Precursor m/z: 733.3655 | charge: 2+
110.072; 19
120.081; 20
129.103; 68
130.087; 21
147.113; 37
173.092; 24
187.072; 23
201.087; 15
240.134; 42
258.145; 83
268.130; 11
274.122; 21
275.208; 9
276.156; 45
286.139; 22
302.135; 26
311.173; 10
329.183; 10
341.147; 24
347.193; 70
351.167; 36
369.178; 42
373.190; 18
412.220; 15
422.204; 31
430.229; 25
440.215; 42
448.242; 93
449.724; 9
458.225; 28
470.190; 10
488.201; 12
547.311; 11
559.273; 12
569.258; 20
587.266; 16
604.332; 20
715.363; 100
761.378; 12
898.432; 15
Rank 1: SGIFYHNDEQKK (very likely, 90%)
Calculated mass: 1464.6997 Da; Mass error: +11.4 ppm; Share of listed intensity explained: 29%; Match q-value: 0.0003; From protein: peptide-methionine (S)-S-oxide reductase (NCU10029, Q7S0E9); Protein positions: 132-143; Residues whose order the peaks leave open: S1-I3, F4-Y5, N7-Q10
Marked peaks: b3 (258.145); y1-18 (129.103); b3-18 (240.134); y1 (147.113); y1-17 (130.087); immonium F (120.081); immonium H (110.072); y7 (898.432); y6 (761.378); y7^2 (449.724); y2 (275.208)

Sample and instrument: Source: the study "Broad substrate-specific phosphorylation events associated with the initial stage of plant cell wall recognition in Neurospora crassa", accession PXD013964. The biological source of the sample is Neurospora crassa. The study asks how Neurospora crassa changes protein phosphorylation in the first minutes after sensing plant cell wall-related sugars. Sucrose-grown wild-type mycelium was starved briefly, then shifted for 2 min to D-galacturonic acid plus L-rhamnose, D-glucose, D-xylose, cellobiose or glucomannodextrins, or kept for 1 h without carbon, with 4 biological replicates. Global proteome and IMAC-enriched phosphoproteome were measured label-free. Conditions of this sample: strain: FGSC 2489; genotype: wild type; medium: Vogel's salts, pre-grown on 2% sucrose; treatment: D-galacturonic acid + L-rhamnose; dose: 1 mM each; time: 2 minute. Protein cleavage by trypsin. The spectra were recorded on Q Exactive.